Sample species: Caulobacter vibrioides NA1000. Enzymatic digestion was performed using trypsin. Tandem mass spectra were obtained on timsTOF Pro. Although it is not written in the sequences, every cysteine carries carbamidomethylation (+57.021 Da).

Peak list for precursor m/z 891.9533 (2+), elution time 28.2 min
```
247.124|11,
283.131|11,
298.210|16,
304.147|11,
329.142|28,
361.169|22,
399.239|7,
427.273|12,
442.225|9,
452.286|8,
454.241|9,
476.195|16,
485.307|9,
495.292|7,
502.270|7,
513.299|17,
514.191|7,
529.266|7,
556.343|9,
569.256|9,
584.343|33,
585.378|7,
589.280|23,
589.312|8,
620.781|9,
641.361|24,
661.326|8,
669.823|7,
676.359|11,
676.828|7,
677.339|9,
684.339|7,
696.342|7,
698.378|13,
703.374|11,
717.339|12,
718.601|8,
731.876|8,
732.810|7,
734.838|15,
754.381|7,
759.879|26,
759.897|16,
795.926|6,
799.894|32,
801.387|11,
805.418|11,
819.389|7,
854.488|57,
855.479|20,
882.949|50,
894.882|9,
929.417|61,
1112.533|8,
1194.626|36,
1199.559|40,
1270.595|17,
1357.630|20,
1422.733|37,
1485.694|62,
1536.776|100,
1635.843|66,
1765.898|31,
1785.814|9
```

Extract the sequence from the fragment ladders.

The precursor at m/z 891.9533, charge 2+, has a neutral mass of 1781.892 Da.

Start at 19.018 (water plus a proton) and follow the y series from the C-terminus:
y2 247.124: +228.106 = a gap, perhaps D + L/I, or E + V, or M + P
y3 304.147: +57.023 = G
y4 361.169: +57.022 = G
y5 476.195: +115.026 = D
y6 589.280: +113.085 = L/I
y7 717.339: +128.059 = Q
y9 929.417: +212.078 = a gap, perhaps D + P
y? 1199.559: +270.142 = a gap, perhaps N + R
y? 1270.595: +71.036 = A
y? 1357.630: +87.035 = S
y? 1485.694: +128.064 = Q
The whole peptide (MH+) lies 297.21 above the last y ion, matching an open gap

b ladder, starting at 1.007 for a proton, read from the N-terminus:
b? 298.210: +297.203 = an open gap
b? 513.299: +215.089 = a gap, perhaps N + T, or Q + S
b? 584.343: +71.044 = A
b? 641.361: +57.018 = G
b? 698.378: +57.017 = G
b? 854.488: +156.110 = R
b? 1194.626: +340.138 = an open gap
b? 1422.733: +228.107 = a gap, perhaps D + L/I, or E + V, or M + P
b? 1536.776: +114.043 = perhaps N, or G + G
b? 1635.843: +99.067 = V
Whole peptide (MH+, less water) minus the last b ion: 129.05 = E

What the steps support is [297.203 Da]QSAGGR[212.078 Da]QLDGGVE; they leave the rest open. I and L are not distinguished.

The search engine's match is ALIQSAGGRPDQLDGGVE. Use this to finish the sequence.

297.203 = ALI (calculated 297.205)
212.078 = PD (calculated 212.080)
Peptide mass: 1781.891 Da (calculated).

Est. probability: 99%
What each peak is: [(1536.776, "b16"), (1635.843, "b17"), (1485.694, "y15"), (929.417, "y9"), (854.488, "b9"), (882.949, "precursor-H2O++"), (1199.559, "y12"), (1422.733, "b14"), (1194.626, "b12"), (584.343, "b6"), (799.894, "y16++"), (329.142, "int DGGV"), (759.879, "b16-H2O++"), (641.361, "b7"), (589.280, "y6"), (361.169, "y4"), (1357.630, "y14"), (1270.595, "y13"), (513.299, "b5"), (298.210, "b3"), (476.195, "y5"), (734.838, "y15-NH3++"), (698.378, "b8"), (717.339, "y7"), (247.124, "y2"), (304.147, "y3"), (485.307, "a5"), (556.343, "a6"), (569.256, "int PDQLD"), (589.312, "b12-NH3++"), (731.876, "b15-NH3++"), (495.292, "b5-H2O")]